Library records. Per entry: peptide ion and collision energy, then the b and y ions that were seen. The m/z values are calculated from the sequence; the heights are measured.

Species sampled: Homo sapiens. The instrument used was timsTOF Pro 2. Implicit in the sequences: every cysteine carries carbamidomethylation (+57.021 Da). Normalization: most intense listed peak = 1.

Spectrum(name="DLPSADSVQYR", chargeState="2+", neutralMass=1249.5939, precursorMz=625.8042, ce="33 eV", data=[(925.437, 1.000, "y8"), (413.203, 0.676, "b4"), (466.241, 0.581, "y3"), (767.368, 0.571, "y6"), (652.341, 0.533, "y5"), (1022.490, 0.438, "y9"), (326.171, 0.390, "b3"), (838.405, 0.362, "y7"), (484.240, 0.276, "b5"), (565.309, 0.257, "y4"), (338.182, 0.124, "y2")])

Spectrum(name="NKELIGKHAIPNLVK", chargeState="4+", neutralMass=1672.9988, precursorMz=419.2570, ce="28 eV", data=[(285.684, 1.000, "y5++"), (570.361, 0.562, "y5"), (473.308, 0.281, "y4"), (243.145, 0.259, "b2"), (372.188, 0.236, "b3"), (446.274, 0.236, "y8++"), (485.272, 0.236, "b4"), (598.356, 0.236, "b5")])

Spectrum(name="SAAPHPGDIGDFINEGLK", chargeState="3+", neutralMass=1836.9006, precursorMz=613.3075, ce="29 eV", data=[(410.732, 1.000, "y7++"), (820.456, 0.770, "y7"), (446.261, 0.724, "y4"), (496.756, 0.724, "y9++"), (756.378, 0.655, "y14++"), (935.483, 0.563, "y8"), (673.388, 0.552, "y6"), (1018.459, 0.540, "b11"), (687.849, 0.471, "y13++"), (804.904, 0.460, "y15++"), (840.423, 0.460, "y16++"), (875.942, 0.448, "y17++"), (1374.690, 0.448, "y13"), (846.405, 0.391, "b17++"), (464.225, 0.356, "b5"), (317.218, 0.299, "y3"), (846.410, 0.299, "b9"), (561.278, 0.276, "b6"), (583.267, 0.264, "b12++"), (560.304, 0.172, "y5"), (639.322, 0.138, "y12++"), (733.326, 0.126, "b8"), (992.505, 0.126, "y9"), (1165.527, 0.115, "b12")])

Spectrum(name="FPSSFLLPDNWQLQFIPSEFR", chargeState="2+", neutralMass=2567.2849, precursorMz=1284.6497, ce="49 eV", data=[(635.315, 1.000, "y5"), (748.399, 0.891, "y6"), (1023.526, 0.691, "y8"), (1264.668, 0.600, "y10"), (419.193, 0.545, "b4"), (1136.610, 0.436, "y9"), (792.429, 0.400, "b7"), (1545.774, 0.400, "b13"), (1004.509, 0.382, "b9"), (679.345, 0.200, "b6"), (1450.748, 0.200, "y11")])

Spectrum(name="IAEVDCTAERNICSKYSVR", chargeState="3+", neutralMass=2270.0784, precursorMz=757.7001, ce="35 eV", data=[(979.465, 1.000, "y16++"), (706.359, 0.905, "y11++"), (929.930, 0.905, "y15++"), (1079.504, 0.892, "y18++"), (741.878, 0.824, "y12++"), (872.417, 0.824, "y14++"), (641.838, 0.797, "y10++"), (450.224, 0.703, "y7++"), (652.378, 0.676, "y5"), (361.219, 0.648, "y3"), (1043.986, 0.595, "y17++"), (528.266, 0.567, "b5"), (686.830, 0.541, "b12++"), (899.440, 0.406, "y7"), (630.288, 0.365, "b11++"), (314.171, 0.338, "b3"), (413.239, 0.338, "b4"), (792.402, 0.162, "y13++"), (524.283, 0.149, "y4")])

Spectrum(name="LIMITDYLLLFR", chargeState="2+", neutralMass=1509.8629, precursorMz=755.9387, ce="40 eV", data=[(1040.578, 1.000, "y8"), (227.175, 0.818, "b2"), (661.440, 0.818, "y5"), (1284.702, 0.200, "y10"), (548.355, 0.182, "y4"), (1153.662, 0.182, "y9")])

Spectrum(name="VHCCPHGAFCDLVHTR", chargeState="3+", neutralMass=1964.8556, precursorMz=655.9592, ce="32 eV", data=[(424.668, 1.000, "b7++"), (413.226, 0.915, "y3"), (524.256, 0.890, "y8++"), (656.814, 0.744, "y11++"), (613.736, 0.659, "b10++"), (460.187, 0.598, "b8++"), (276.167, 0.561, "y2"), (588.285, 0.537, "y10++"), (1312.621, 0.476, "y11"), (933.901, 0.402, "y15++"), (865.371, 0.366, "y14++"), (512.294, 0.354, "y4"), (1175.563, 0.329, "y10"), (397.165, 0.317, "b3"), (237.135, 0.305, "b2"), (557.196, 0.305, "b4"), (727.792, 0.281, "b12++"), (740.405, 0.281, "y6"), (785.356, 0.281, "y13++"), (1409.674, 0.268, "y12"), (625.378, 0.159, "y5"), (533.721, 0.134, "b9++"), (900.436, 0.134, "y7"), (1047.504, 0.122, "y8")])

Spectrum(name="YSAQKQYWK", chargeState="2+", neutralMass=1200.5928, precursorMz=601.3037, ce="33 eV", data=[(496.255, 1.000, "y3"), (450.198, 0.964, "b4"), (1038.537, 0.875, "y8"), (624.314, 0.821, "y4"), (333.192, 0.786, "y2"), (752.409, 0.643, "y5"), (869.415, 0.643, "b7"), (951.505, 0.625, "y7"), (706.352, 0.447, "b6"), (880.468, 0.447, "y6"), (578.293, 0.411, "b5")])

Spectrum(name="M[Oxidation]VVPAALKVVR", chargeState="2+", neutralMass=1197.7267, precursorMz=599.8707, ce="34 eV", data=[(853.562, 1.000, "y8"), (501.351, 0.374, "y4"), (247.111, 0.333, "b2"), (346.180, 0.299, "b3"), (756.509, 0.231, "y7"), (685.472, 0.218, "y6"), (614.435, 0.184, "y5"), (952.630, 0.184, "y9"), (373.256, 0.068, "y3")])